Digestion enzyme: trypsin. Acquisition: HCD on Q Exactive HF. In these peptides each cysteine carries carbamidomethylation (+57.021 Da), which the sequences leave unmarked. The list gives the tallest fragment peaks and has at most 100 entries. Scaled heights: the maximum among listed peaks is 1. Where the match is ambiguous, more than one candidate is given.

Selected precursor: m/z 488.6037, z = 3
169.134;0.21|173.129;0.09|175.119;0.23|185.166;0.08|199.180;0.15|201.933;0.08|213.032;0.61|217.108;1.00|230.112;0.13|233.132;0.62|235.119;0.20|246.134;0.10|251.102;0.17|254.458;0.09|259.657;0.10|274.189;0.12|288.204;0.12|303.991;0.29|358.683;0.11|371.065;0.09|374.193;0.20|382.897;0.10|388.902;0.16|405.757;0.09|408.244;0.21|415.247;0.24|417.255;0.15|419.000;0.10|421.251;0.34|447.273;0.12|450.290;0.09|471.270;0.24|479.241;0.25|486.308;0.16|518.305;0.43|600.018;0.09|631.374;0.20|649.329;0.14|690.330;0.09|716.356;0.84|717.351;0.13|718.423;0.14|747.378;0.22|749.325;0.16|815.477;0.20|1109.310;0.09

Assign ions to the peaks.
y(1) +R: 175.119
y(3) +NK: 417.255
y(4) +T: 518.305
y(4)²⁺: 259.657
y(6) +SI: 718.423
y(7) +P: 815.477
y(7)²⁺: 408.244
y(10)³⁺ +HIV: 388.902
y(11)²⁺ +P: 631.374
y(11)³⁺: 421.251
b(6): 649.329

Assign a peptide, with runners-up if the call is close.
SDPHIVPSITNKR
P(correct): 99%